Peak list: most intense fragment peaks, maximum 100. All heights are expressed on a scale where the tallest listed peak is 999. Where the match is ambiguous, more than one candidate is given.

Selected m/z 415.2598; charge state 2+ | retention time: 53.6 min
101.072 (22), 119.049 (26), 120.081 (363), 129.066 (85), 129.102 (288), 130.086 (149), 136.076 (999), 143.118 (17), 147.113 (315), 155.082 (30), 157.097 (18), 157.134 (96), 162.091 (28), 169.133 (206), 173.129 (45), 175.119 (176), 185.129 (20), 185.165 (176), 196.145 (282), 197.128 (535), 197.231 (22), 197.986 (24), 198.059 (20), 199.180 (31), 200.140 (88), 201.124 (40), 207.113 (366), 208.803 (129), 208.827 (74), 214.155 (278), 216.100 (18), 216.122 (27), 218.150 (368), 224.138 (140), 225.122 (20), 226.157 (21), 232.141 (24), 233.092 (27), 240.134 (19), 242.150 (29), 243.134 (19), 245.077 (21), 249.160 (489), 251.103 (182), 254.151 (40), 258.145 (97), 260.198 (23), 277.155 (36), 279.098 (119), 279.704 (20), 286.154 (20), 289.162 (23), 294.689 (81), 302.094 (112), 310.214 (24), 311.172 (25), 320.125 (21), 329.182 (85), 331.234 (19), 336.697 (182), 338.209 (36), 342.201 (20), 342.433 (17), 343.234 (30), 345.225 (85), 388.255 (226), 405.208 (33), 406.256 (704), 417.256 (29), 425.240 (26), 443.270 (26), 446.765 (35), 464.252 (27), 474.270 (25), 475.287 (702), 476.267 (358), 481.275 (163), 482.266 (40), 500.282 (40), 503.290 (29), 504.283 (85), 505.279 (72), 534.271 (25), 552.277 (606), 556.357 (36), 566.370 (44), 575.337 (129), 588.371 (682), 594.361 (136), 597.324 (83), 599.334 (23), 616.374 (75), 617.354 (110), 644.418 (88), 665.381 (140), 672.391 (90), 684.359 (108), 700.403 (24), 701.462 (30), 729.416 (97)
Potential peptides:
* QILSGIAK, 99%
PTMs: none
Mass error: -2.2 ppm
Share of listed intensity explained: 38%
Bonds covered: 7 of 7
Organism: Liquorilactobacillus hordei
Stretches of unproven order: none
Labelled peaks: 101.07 is a1 | 129.10 is y1-H2O | 130.09 is y1-NH3 | 147.11 is y1 | 200.14 is y2-H2O | 201.12 is y2-NH3 | 214.16 is a2 | 218.15 is y2 | 224.14 is b2-H2O | 225.12 is b2-NH3 | 240.13 is LSG-H2O internal | 242.15 is b2 | 258.15 is LSG internal | 294.69 is y6++ | 329.18 is SGIA internal | 331.23 is y3 | 338.21 is b3-NH3 | 388.26 is y4 | 406.26 is precursor-H2O++ | 425.24 is b4-NH3 | 475.29 is y5 | 481.28 is b5-H2O | 588.37 is y6 | 594.36 is b6-H2O | 701.46 is y7

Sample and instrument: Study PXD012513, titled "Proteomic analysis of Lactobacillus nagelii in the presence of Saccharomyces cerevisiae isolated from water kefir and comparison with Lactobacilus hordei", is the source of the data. Experimental condition: organism: Liquorilactobacillus hordei; strain: TMW 1.1822; material: whole culture cells; treatment: none (single culture); time: 10 hour; medium: water kefir medium. The protease used was trypsin. Run on Q Exactive HF, fragmented with HCD.